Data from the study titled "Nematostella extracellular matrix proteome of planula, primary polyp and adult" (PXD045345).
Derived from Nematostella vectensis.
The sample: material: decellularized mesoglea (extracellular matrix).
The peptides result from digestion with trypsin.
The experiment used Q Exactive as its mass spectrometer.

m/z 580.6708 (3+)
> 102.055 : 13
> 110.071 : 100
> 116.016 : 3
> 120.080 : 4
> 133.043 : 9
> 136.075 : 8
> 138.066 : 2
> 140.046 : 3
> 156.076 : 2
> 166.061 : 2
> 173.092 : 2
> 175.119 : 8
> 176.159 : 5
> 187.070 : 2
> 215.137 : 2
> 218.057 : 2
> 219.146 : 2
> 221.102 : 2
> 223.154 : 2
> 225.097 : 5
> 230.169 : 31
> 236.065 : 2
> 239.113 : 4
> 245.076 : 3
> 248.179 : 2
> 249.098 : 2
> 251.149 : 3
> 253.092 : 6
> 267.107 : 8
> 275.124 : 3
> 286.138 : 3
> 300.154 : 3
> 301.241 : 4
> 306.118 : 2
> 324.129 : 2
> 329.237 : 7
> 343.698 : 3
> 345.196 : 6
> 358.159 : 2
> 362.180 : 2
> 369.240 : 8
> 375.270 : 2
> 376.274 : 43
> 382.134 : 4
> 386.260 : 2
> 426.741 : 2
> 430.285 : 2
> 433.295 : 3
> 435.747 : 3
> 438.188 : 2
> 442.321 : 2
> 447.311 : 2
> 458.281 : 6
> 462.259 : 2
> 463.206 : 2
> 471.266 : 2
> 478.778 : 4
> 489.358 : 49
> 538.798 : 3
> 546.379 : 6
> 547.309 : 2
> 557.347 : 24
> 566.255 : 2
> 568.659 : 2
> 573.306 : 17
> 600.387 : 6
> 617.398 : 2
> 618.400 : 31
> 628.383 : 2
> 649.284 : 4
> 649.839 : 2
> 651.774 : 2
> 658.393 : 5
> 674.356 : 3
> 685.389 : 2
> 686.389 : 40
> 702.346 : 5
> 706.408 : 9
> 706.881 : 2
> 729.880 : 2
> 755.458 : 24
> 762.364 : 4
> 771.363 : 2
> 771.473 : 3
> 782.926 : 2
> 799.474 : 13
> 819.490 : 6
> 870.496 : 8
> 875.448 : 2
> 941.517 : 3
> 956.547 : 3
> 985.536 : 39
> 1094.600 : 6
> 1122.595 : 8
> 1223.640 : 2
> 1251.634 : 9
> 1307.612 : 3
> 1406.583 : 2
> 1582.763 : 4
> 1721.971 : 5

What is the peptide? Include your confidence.
1) [TMT6plex]-VLDEIADHEIK[TMT6plex] (prob. 99%)

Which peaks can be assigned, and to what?
110.071 (immonium H), 489.358 (y2), 376.274 (y1), 686.389 (b4), 985.536 (b7), 230.169 (whole tag), 618.400 (y3), 557.347 (b3), 755.458 (y4), 799.474 (b5), 102.055 (immonium E), 1251.634 (b9), 870.496 (precursor²⁺), 1122.595 (b8), 267.107 (internal-HE), 329.237 (b1), 600.387 (y3-H2O), 253.092 (internal-DH), 1094.600 (a8), 225.097 (internal-DH-CO), 658.393 (a4), 239.113 (internal-HE-CO), 301.241 (a1), 382.134 (internal-DHE), 300.154 (internal-IAD), 941.517 (y6), 245.076 (internal-DE), 435.747 (y5²⁺), 771.473 (a5), 249.098 (internal-HE-H2O), 324.129 (internal-ADH), 187.070 (internal-AD), 442.321 (b2), 1223.640 (a9), 471.266 (y6²⁺), 426.741 (y5-H2O²⁺), 462.259 (y6-H2O²⁺), 649.839 (y9²⁺), 358.159 (internal-LDE)

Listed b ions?
b1, b2, b3, b4, b5, b7, b8 and b9.